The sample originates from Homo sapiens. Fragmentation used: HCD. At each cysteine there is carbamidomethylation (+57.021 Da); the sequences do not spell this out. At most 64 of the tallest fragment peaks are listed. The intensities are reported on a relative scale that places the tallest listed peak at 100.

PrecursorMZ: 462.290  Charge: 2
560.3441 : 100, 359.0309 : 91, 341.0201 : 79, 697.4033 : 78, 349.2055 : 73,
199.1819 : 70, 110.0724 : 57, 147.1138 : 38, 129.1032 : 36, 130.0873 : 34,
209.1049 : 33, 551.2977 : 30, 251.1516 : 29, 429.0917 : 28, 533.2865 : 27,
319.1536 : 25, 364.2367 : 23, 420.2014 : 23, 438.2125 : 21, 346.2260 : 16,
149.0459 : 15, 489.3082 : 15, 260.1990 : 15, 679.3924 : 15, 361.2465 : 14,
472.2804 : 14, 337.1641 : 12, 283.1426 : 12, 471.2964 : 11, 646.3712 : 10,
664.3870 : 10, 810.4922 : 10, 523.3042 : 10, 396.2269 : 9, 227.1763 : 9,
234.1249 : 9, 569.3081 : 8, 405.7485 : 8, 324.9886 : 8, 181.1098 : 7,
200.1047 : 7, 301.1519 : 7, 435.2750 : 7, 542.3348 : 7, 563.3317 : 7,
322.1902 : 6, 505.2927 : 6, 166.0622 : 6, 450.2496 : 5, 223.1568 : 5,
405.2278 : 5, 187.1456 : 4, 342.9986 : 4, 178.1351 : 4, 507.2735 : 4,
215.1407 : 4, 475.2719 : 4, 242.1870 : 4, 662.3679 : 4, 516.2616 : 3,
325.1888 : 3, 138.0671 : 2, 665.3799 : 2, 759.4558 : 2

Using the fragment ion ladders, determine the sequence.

The precursor has m/z 462.290 and charge 2+, which gives a neutral mass of 922.565 Da.

Here is the y series, read from the C-terminus and starting from water plus a proton (19.018):
y1 147.1138: +128.0960 = K
y2 260.1990: +113.0852 = L/I
y3 361.2465: +101.0475 = T
y4 489.3082: +128.0617 = Q
y5 560.3441: +71.0359 = A
y6 697.4033: +137.0592 = H
y7 810.4922: +113.0889 = L/I
Subtracting the last y ion from MH+: 113.08 = L/I

b series, read from the N-terminus, starting from a proton (1.007):
b2 227.1763: +226.1690 = a mass that would fit L/I + L/I
b3 364.2367: +137.0604 = H
b4 435.2750: +71.0383 = A
b5 563.3317: +128.0567 = Q
b6 664.3870: +101.0553 = T
(MH+ - H2O) less the final b ion: 241.18 = tentatively K + L/I, order unknown

The match is ILHAQTLK (calculated mass 922.560 Da). Note that the steps do not separate L from I.

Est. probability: 0.99
Assigned peaks: 147.1138 y1 | 260.1990 y2 | 361.2465 y3 | 489.3082 y4 | 560.3441 y5 | 697.4033 y6 | 349.2055 y6^2+ | 810.4922 y7 | 405.7485 y7^2+ | 227.1763 b2 | 364.2367 b3 | 435.2750 b4 | 563.3317 b5 | 664.3870 b6 | 129.1032 y1-H2O | 130.0873 y1-NH3 | 242.1870 y2-H2O | 471.2964 y4-H2O | 472.2804 y4-NH3 | 542.3348 y5-H2O | 679.3924 y6-H2O | 346.2260 b3-H2O | 646.3712 b6-H2O | 759.4558 b7-H2O | 199.1819 a2 | 181.1098 internal-HA-CO | 187.1456 internal-TL-CO | 200.1047 internal-AQ | 209.1049 internal-HA | 215.1407 internal-TL | 223.1568 internal-LH-CO | 251.1516 internal-LH | 283.1426 internal-AQT-H2O | 301.1519 internal-AQT | 322.1902 internal-LHA | 337.1641 internal-HAQ | 438.2125 internal-HAQT | 450.2496 internal-LHAQ | 110.0724 imm. H